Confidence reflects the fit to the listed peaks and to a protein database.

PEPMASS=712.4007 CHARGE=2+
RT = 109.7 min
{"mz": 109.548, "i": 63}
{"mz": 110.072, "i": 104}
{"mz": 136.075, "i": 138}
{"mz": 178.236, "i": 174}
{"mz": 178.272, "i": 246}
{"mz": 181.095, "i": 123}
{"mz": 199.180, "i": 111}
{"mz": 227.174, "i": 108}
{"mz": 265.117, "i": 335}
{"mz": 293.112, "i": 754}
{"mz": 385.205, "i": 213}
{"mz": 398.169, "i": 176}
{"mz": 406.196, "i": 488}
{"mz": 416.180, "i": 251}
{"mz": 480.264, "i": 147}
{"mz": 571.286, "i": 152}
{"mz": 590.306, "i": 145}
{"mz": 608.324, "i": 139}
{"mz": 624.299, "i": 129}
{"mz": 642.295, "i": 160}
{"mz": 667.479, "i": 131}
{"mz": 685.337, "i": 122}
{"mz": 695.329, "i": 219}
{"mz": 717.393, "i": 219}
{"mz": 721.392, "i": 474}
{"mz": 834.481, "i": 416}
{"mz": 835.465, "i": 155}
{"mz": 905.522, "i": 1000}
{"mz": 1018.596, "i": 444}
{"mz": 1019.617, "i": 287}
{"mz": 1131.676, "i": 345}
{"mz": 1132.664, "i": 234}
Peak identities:
ion	m/z
imm Y	136.075
internal LI-CO	199.180
internal LI	227.174
a(2)+	265.117
b(2)+	293.112
b(3)+	406.196
y(4)+	480.264
y(5)-H2O+	590.306
y(5)+	608.324
y(6)+	721.392
y(7)+	834.481
y(8)+	905.522
y(9)+	1018.596
y(10)+	1131.676
First choice: YELIALLQTFGR [almost certain]
Formula: C67H106N16O18
Monoisotopic mass: 1422.7871 Da
Precursor mass error: -0.2 ppm
Residues the ladder does not order: Y1-E2, T9-R12

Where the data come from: Experimental condition: organism: Saccharomyces cerevisiae. Digestion was done with trypsin. The method of fragmentation was HCD.